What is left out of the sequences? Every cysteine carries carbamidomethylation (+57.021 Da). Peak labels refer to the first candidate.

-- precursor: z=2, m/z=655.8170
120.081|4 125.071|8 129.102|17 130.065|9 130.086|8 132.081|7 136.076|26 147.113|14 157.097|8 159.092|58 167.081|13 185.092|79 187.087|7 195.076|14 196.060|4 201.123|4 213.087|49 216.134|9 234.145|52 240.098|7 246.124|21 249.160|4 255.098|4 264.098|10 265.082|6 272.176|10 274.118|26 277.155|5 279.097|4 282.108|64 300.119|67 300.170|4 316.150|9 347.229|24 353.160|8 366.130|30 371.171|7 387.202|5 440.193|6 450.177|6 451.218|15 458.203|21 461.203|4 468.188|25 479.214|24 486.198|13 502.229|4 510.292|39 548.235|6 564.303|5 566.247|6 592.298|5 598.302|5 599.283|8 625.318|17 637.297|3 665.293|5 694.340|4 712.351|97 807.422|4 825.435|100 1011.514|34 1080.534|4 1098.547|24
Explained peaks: y1-H2O = 129.102 | y1-NH3 = 130.086 | immonium Y = 136.076 | y1 = 147.113 | immonium W = 159.092 | a2 = 185.092 | b2-H2O = 195.076 | internal-IS = 201.123 | b2 = 213.087 | y2-H2O = 216.134 | y2 = 234.145 | internal-SW-CO = 246.124 | internal-YL-CO = 249.160 | internal-WI-CO = 272.176 | internal-SW = 274.118 | internal-YL = 277.155 | internal-DY = 279.097 | b3-H2O = 282.108 | b3 = 300.119 | internal-WI = 300.170 | internal-ISD = 316.150 | y3 = 347.229 | internal-PSW-H2O = 353.160 | internal-SDY = 366.130 | internal-PSW = 371.171 | internal-SWI = 387.202 | a4 = 458.203 | b4-H2O = 468.188 | internal-ISDY = 479.214 | b4 = 486.198 | internal-WISD = 502.229 | y4 = 510.292 | y10++ = 598.302 | b5 = 599.283 | y5 = 625.318 | y6-H2O = 694.340 | y6 = 712.351 | y7-H2O = 807.422 | y7 = 825.435 | y8 = 1011.514 | y9-H2O = 1080.534 | y9 = 1098.547
Best match: DPSWISDYLSK 0.99
Intensity explained: 87%; Cleavages seen: 10 of 10; Protein match: Nipsnap homolog 3A (NIPSNAP3B, A0A8P4KEW4); Residues: 112-122; Measured neutral mass: 1309.619 Da; Order not shown by the fragments: none

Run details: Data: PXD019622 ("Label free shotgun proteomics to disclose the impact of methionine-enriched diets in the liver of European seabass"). Sample origin: Dicentrarchus labrax. Sample details: material: liver; time: 85 days of feeding. Peptides were generated by digestion with trypsin. Spectra from Q Exactive.